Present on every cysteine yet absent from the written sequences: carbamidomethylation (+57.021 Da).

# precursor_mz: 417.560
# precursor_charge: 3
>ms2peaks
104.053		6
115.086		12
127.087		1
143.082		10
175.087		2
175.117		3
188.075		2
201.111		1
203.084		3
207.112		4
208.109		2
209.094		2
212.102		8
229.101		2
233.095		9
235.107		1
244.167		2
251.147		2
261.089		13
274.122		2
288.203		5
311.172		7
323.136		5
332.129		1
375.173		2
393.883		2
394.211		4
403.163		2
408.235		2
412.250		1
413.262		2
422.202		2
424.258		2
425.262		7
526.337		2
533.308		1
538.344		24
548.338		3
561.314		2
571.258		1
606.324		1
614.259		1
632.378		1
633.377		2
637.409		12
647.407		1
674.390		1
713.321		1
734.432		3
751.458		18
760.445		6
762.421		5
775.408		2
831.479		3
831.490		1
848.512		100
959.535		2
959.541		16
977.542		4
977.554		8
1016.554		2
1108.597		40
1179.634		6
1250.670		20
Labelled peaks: 175.117: y1 +R, 288.203: y2 +I, 425.262: y3 +H, 538.344: y4 +I, 637.409: y5 +V, 751.458: y6 +N, 848.512: y7 +P, 977.554: y8 +E, 1108.597: y9 +M, 1179.634: y10 +A, 393.883: y10^3, 143.082: b2 +AA, 274.122: b3 +M, 403.163: b4 +E, 614.259: b6 +PN, 713.321: b7 +V, 408.235: y3-17, 734.432: y6-17, 831.479: y7-17, 959.541: y8-18, 115.086: a2, 1250.670: parent, 203.084: internal AM, 212.102: internal PN, 233.095: internal ME-28, 261.089: internal ME, 311.172: internal PNV, 332.129: internal AME, 424.258: internal PNVI, 561.314: internal PNVIH, 104.053: immonium M
Peptide: AAMEPNVIHIR
ID confidence: 99%
Lower-ranked matches: none in contention
Mods: none
Formula: C54H91N17O15S
Monoisotopic mass: 1249.6601 Da
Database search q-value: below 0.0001

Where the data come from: The analysed material came from Sus scrofa domesticus. Sample conditions: material: spermatozoa. Proteins were subjected to digestion with trypsin. Mass spectrometer used: TripleTOF 5600.